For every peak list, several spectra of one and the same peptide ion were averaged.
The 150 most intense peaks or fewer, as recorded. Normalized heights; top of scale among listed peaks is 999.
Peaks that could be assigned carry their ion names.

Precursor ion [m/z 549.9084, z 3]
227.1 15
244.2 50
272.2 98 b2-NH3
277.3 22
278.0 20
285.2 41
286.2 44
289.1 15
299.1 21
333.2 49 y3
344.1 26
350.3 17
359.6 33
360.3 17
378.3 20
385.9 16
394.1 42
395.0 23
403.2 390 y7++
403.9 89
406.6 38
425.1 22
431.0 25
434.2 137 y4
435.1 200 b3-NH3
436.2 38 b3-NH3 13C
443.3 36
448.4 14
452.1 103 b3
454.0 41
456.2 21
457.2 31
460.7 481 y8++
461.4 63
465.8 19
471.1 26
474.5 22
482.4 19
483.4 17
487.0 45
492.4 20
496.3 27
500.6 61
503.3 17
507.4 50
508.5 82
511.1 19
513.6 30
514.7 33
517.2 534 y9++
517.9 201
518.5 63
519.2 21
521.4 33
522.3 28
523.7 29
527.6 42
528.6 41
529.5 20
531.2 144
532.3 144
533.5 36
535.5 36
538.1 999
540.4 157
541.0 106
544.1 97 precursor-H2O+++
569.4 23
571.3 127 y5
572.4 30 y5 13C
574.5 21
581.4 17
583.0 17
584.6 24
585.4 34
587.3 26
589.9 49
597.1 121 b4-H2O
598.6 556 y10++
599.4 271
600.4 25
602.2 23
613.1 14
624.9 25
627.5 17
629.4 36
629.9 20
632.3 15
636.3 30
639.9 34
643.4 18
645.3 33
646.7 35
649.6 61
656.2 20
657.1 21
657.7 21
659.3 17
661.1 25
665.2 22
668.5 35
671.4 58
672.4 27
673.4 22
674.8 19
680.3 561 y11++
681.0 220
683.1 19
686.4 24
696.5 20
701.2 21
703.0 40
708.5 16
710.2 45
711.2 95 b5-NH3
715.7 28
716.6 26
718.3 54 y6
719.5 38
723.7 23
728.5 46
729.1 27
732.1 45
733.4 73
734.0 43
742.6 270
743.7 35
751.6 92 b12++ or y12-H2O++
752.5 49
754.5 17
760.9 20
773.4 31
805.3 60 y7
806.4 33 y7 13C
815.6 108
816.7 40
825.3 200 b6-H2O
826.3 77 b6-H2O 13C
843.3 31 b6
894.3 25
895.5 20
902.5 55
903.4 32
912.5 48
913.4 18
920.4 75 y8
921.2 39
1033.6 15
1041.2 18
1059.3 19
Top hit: QC[Carbamidomethyl]YYLDSFHTGEK
Confidence: very high
Elemental formula: C73H102N18O24S; Theoretical neutral mass: 1646.7035 Da; Source protein: Uncharacterized membrane protein C17A5.08 (SPAC17A5.08, O13770); Residues: 33-45; Protein's organism: Schizosaccharomyces pombe; Residues the ladder does not order: Q1-C2, G11-K13

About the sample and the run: The analysed material came from Schizosaccharomyces pombe. Fragmentation type: CID. The fragment scans are low resolution (about ±0.5 m/z).